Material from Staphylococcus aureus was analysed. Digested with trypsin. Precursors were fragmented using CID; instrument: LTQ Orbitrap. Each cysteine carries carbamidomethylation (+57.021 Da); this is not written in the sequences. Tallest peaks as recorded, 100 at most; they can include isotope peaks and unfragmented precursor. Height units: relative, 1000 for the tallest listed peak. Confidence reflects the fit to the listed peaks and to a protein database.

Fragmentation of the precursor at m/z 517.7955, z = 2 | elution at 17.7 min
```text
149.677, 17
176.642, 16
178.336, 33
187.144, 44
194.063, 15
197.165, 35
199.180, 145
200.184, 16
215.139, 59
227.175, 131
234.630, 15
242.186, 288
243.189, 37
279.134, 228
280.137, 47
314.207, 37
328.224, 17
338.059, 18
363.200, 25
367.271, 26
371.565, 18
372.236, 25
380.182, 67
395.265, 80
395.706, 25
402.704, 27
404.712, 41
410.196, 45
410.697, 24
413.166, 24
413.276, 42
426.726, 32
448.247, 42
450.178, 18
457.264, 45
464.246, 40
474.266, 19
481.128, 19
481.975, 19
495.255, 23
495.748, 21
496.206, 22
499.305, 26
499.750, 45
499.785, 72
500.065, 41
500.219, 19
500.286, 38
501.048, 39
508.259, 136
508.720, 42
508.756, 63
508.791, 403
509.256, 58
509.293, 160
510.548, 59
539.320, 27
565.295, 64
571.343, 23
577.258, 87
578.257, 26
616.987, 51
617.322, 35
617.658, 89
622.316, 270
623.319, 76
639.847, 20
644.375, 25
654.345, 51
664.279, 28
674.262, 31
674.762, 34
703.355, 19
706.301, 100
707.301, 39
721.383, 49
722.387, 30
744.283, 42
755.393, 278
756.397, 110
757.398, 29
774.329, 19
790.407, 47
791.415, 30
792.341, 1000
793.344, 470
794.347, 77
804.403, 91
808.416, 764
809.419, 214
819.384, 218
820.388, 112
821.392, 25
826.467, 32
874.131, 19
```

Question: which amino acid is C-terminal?
Arginine, i.e. R.

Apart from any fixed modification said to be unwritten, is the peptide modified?
Modifications to report: none.

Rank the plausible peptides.
IISVGTTSTR
Match probability: 99%

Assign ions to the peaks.
| m/z | ion |
|---|---|
| 199.18 | a2 |
| 200.18 | a2 iso1 |
| 227.18 | b2 |
| 314.21 | b3 |
| 363.20 | y3 |
| 395.27 | b4-H2O |
| 395.71 | y8-H2O^2 |
| 404.71 | y8^2 |
| 413.28 | b4 |
| 464.25 | y4 |
| 508.79 | parent-H2O^2 |
| 509.29 | parent-H2O^2 iso1 |
| 565.30 | y5 |
| 571.34 | b6 |
| 622.32 | y6 |
| 623.32 | y6 iso1 |
| 721.38 | y7 |
| 722.39 | y7 iso1 |
| 790.41 | y8-H2O |
| 791.42 | y8-H2O iso1 |
| 808.42 | y8 |
| 809.42 | y8 iso1 |

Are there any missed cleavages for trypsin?
There are none.